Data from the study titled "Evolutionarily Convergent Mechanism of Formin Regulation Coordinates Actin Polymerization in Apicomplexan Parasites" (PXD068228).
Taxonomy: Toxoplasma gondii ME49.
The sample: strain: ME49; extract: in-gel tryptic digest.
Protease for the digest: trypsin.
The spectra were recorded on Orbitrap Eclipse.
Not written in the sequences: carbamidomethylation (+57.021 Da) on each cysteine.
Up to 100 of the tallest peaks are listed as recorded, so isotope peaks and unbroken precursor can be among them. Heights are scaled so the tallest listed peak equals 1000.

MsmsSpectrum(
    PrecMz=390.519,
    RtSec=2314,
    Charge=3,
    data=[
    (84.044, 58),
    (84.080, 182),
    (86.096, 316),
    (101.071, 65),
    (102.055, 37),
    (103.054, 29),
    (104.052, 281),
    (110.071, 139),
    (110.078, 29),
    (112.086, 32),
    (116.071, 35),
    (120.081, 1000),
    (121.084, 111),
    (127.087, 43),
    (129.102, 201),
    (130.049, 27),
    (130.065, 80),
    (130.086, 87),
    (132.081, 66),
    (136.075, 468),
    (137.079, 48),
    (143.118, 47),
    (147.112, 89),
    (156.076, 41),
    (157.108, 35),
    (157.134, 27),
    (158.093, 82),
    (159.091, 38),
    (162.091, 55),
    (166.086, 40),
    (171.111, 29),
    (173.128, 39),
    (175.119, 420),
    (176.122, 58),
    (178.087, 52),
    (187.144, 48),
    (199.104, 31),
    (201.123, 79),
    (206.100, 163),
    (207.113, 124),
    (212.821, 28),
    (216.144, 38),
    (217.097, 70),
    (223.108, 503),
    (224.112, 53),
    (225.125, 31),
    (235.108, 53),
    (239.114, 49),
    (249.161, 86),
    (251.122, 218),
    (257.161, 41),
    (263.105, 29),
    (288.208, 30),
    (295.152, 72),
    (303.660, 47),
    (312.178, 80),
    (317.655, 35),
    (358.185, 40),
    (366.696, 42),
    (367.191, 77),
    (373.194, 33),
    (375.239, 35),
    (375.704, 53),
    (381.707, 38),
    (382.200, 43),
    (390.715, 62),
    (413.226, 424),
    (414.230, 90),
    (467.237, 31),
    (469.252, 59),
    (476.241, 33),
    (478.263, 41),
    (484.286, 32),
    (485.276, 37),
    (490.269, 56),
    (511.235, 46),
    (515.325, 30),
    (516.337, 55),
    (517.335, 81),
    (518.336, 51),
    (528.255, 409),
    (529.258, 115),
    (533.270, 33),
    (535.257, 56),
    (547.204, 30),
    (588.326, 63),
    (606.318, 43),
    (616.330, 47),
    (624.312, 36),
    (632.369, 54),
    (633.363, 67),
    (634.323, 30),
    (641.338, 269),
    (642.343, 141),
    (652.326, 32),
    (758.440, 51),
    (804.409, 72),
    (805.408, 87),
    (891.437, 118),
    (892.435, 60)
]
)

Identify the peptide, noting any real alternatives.
  MFSYIDTHR - 99%

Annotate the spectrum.
120.081,imm. F
136.075,imm. Y
413.226,y3+
175.119,y1+
528.255,y4+
86.096,imm. L/I
104.052,imm. M
641.338,y5+
251.122,a2+
642.343,y5+ isotope
110.071,imm. H
207.113,y3++
891.437,y7+
529.258,y4+ isotope
121.084,imm. F isotope
414.230,y3+ isotope
158.093,y1-NH3+
312.178,y2+
295.152,y2-NH3+
804.409,y6+
217.097,internal FS-H2O
892.435,y7+ isotope
176.122,y1+ isotope
235.108,internal FS
239.114,internal TH
137.079,imm. Y isotope
511.235,y4-NH3+
624.312,y5-NH3+
157.108,y1-H2O+
112.086,imm. R-NH3

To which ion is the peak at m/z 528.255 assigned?
That's y4+ at m/z 528.255, in other words the last 4 residues (DTHR), charge 1+.

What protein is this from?
Peroxisomal catalase (Q9XZD5), residues 344 to 352.

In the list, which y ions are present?
y1, y2, y3, y4, y5, y6 and y7.